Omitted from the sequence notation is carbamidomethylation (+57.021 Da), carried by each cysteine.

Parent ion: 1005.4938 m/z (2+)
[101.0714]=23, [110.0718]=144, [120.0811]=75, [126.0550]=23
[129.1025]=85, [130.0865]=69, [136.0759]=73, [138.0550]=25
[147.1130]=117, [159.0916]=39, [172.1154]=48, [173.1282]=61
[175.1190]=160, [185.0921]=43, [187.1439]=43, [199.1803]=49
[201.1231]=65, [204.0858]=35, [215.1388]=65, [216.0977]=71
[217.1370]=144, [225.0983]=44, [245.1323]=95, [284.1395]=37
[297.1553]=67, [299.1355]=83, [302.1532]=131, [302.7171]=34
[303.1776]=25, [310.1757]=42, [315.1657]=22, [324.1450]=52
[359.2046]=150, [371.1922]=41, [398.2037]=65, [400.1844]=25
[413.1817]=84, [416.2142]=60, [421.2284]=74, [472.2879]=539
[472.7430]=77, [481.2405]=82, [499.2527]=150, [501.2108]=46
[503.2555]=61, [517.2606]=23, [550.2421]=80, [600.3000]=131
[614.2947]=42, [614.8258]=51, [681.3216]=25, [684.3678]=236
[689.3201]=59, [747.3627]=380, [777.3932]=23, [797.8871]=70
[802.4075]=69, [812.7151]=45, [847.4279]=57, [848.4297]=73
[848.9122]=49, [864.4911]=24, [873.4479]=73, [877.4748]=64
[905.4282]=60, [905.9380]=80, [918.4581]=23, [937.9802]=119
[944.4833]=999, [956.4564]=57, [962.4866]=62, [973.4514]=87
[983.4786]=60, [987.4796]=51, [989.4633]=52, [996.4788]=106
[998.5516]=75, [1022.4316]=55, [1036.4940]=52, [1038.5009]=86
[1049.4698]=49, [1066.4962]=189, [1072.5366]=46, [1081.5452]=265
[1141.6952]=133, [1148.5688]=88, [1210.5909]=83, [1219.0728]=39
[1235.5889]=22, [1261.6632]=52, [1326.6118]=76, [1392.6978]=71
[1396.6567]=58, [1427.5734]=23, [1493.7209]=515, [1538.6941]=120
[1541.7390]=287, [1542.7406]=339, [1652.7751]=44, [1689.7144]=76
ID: VTNTTPWEHPYPDLPSR
P(correct): 99%
Could also be: none
Modifications: none
Chemical formula: C91H132N24O28
Calculated mass: 2008.9643 Da
Mass error: +4.4 ppm
Bond coverage: 13 of 16
Marked peaks: y8 at 944.4833; y4 at 472.2879; y12 at 1493.7209; y12 2+ at 747.3627; y9 at 1081.5452; y6 at 684.3678; b9 at 1066.4962; y1 at 175.1190; y3 at 359.2046; b5-H2O at 499.2527; immonium H at 110.0718; b13 at 1538.6941; precursor-H2O 2+ at 996.4788; a9 at 1038.5009; PWE internal at 413.1817; y10 at 1210.5909; y15 2+ iso1 at 905.9380; PWEH internal at 550.2421; y8 2+ at 472.7430; b11 at 1326.6118; immonium Y at 136.0759; TN internal at 216.0977; y13 2+ at 797.8871; b3-H2O at 297.1553; b2 at 201.1231; b4-H2O at 398.2037; a2 at 173.1282; y15 2+ at 905.4282; b4 at 416.2142; y11 at 1396.6567; y7 at 847.4279; b9-NH3 at 1049.4698; PS internal at 185.0921; immonium W at 159.0916; PW internal at 284.1395; b5 at 517.2606; b3 at 315.1657

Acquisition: Sample: Homo sapiens. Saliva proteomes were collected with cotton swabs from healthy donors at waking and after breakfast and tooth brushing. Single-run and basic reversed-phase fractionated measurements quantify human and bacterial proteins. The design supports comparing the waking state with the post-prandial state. Sample details: material: saliva; clinical group: healthy; fraction: 2. Digestion of the proteins employed trypsin. Fragmentation by HCD.